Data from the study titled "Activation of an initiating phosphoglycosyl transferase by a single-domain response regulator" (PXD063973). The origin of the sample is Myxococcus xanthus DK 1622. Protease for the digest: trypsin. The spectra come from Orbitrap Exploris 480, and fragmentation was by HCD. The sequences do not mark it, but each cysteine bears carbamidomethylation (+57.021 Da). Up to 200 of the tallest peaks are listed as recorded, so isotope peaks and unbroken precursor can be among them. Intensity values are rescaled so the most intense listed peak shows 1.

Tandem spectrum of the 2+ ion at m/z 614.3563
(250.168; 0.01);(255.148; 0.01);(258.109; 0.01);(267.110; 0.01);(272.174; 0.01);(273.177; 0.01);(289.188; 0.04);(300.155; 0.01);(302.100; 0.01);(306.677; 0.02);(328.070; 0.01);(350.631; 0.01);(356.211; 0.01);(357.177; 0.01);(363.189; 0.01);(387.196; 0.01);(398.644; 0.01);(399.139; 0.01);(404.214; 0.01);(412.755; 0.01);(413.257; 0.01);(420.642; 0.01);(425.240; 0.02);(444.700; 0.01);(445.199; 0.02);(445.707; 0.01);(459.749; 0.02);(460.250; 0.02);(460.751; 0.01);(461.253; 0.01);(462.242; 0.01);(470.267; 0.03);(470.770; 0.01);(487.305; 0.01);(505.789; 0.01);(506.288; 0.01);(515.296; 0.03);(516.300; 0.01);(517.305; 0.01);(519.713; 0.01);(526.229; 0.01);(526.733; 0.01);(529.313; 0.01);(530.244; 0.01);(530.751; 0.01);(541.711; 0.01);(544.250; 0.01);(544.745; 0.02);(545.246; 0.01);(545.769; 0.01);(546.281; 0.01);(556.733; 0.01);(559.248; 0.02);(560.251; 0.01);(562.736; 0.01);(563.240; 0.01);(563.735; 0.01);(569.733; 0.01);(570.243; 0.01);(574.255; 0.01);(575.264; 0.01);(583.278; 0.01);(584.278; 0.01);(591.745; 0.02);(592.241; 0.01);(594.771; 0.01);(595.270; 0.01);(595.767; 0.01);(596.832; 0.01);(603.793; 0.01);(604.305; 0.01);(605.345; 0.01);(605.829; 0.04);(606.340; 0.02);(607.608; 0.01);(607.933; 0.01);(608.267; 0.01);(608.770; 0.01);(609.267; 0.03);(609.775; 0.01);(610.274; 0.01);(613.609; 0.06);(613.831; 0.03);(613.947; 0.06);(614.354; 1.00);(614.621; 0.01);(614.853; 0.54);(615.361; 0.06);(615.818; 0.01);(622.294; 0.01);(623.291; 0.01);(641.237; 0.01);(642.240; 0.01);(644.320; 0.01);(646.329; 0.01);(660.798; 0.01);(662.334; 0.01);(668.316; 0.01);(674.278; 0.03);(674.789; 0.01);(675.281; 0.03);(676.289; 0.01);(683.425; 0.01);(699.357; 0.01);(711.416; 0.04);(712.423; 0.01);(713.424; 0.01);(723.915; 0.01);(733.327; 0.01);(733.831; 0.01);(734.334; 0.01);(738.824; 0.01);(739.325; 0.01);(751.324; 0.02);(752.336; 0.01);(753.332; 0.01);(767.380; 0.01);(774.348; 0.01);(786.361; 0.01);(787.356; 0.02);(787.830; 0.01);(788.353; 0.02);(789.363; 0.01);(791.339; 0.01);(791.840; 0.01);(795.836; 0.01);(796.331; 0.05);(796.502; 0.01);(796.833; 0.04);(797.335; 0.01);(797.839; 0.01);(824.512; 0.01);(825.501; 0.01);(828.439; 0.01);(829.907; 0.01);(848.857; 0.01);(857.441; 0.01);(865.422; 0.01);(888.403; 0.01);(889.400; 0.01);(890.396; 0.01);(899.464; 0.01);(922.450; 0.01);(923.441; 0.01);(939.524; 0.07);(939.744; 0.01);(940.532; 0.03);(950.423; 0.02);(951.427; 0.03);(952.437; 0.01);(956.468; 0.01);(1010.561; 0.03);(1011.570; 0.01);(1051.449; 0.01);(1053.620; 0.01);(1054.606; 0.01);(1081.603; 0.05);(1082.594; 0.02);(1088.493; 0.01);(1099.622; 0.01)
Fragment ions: 289.19: y3 +AAK; 404.21: y4 +D; 515.30: b5; 306.68: b6++ +P; 711.42: b7 +V; 356.21: b7++; 824.51: b8 +L; 412.76: b8++; 939.52: b9 +D; 470.27: b9++; 1010.56: b10 +A; 505.79: b10++; 1081.60: b11 +A; 683.43: a7; 796.50: a8; 605.35: prec-H2O++; 614.35: prec++; 258.11: int DAA; 300.16: int LDA; 357.18: int TSAP; 425.24: int PVLD; 413.26: b8++ isotope; 470.77: b9++ isotope; 506.29: b10++ isotope; 516.30: b5 isotope; 614.85: prec++ isotope; 712.42: b7 isotope; 713.42: b7 2nd isotope; 940.53: b9 isotope; 1011.57: b10 isotope
ID: RVTSAPVLDAAK
Est. probability: 99%
Modifications: none
Formula: C53H94N16O17
Error: -0.2 ppm
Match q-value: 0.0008
Protein match: Acetylglutamate kinase (argB, Q1D264)
Location: 86-97
Protein's organism: Myxococcus xanthus
Residues whose order the peaks leave open: R1-A5